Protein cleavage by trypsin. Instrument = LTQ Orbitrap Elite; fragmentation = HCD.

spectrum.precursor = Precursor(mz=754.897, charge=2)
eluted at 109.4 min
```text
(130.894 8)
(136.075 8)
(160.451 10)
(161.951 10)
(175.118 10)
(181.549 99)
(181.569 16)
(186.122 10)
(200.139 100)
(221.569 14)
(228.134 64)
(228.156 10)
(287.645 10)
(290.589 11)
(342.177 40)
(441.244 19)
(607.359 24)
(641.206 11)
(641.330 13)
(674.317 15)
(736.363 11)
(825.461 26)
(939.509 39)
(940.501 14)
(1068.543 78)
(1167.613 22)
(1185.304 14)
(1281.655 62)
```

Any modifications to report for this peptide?
No modification to report.

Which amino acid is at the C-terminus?
Arginine, symbol R.

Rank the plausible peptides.
NINVENAFFTLAR
ID confidence: 0.99
Alternatives: -

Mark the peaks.
175.118 -> y(1)+, 200.139 -> a(2)+, 228.134 -> b(2)+, 342.177 -> b(3)+, 441.244 -> b(4)+, 607.359 -> y(5)+, 641.330 -> y(11)++, 825.461 -> y(7)+, 939.509 -> y(8)+, 1068.543 -> y(9)+, 1167.613 -> y(10)+, 1281.655 -> y(11)+

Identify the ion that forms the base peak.
The m/z 200.139 peak is a(2)+, meaning the first 2 residues (NI), charge 1+, minus CO.

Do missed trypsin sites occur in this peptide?
No missed cleavages.

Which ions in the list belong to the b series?
b2, b3 and b4.

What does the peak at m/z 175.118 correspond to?
The ion y(1)+ accounts for m/z 175.118: the last residue (R), charge 1+.